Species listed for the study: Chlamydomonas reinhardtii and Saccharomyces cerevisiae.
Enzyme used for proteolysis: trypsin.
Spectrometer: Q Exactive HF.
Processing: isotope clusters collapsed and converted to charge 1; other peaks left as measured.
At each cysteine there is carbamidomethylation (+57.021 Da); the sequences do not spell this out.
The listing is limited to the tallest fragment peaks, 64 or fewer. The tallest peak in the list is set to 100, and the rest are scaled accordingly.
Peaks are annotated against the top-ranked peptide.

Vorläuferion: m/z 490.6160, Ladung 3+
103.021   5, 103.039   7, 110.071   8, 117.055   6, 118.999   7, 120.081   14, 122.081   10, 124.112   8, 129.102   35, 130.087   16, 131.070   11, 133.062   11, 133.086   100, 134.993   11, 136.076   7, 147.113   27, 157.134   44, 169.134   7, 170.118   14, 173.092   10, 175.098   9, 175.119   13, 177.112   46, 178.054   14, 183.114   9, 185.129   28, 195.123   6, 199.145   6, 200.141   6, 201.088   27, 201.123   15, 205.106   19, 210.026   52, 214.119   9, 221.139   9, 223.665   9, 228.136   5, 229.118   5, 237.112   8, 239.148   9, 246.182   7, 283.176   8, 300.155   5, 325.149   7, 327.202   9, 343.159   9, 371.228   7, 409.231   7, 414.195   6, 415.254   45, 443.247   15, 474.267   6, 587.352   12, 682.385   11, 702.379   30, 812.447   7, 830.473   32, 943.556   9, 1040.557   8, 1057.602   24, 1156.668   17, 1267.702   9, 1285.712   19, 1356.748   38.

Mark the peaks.
147.113 y1 +K, 246.182 y2 +V, 474.267 y4 +NN, 587.352 y5 +L, 702.379 y6 +D, 830.473 y7 +K, 943.556 y8 +L, 1057.602 y9 +N, 1156.668 y10 +V, 1285.712 y11 +E, 1356.748 y12 +A, 185.129 b2 +LA, 129.102 y1-H2O, 130.087 y1-NH3, 1267.702 y11-H2O, 157.134 a2, 300.155 AEV internal, 325.149 EVN-H2O internal, 327.202 VNL internal, 343.159 EVN internal, 414.195 AEVN internal

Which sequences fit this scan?
LAEVNLKDLNNVK (0.99)